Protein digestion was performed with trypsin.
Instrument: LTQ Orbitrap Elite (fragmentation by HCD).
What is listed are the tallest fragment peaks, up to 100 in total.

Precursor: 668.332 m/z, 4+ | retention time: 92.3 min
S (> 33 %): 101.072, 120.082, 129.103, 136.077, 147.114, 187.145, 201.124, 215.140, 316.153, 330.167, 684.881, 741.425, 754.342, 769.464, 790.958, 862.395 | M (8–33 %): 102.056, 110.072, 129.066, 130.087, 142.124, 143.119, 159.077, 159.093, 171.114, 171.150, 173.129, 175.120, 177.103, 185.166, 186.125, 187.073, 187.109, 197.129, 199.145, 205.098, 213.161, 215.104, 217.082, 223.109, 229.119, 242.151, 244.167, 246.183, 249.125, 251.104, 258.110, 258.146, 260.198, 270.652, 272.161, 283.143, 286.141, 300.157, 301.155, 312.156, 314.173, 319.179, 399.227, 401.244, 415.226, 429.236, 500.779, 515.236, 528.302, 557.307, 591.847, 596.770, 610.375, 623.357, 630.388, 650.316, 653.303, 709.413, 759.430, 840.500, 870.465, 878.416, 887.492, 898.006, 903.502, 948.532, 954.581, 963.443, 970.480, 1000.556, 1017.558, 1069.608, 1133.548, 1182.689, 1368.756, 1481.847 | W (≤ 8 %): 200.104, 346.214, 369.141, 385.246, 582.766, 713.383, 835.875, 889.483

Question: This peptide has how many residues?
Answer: Number of residues: 21.

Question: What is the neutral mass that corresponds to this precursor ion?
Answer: 2669.299 Da, where the mass equals 4 times (m/z − 1.00728).

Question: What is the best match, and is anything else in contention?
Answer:
1) HQQQHNQQYLSDYLQEEQILK	99%

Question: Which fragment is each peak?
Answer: 136.077 [Y immonium], 187.145 [y3^2], 741.425 [y6-H2O], 129.103 [y1-H2O], 101.072 [Q immonium], 754.342 [b12^2], 147.114 [y1], 316.153 [int LSD], 515.236 [b8^2], 110.072 [H immonium], 596.770 [b9^2], 130.087 [y1-NH3], 759.430 [y6], 102.056 [E immonium], 887.492 [y7], 260.198 [y2], 870.465 [y7-NH3], 630.388 [y5], 835.875 [b13^2]
Likely interfering peptide: SLGLTPDMIAC(cam)R, charge 2, m/z 667.34; its peaks: 175.120 [y1], 201.124 [b2], 258.146 [b3], 650.316 [y5], 862.395 [y7], 963.443 [y8], 1133.548 [y10]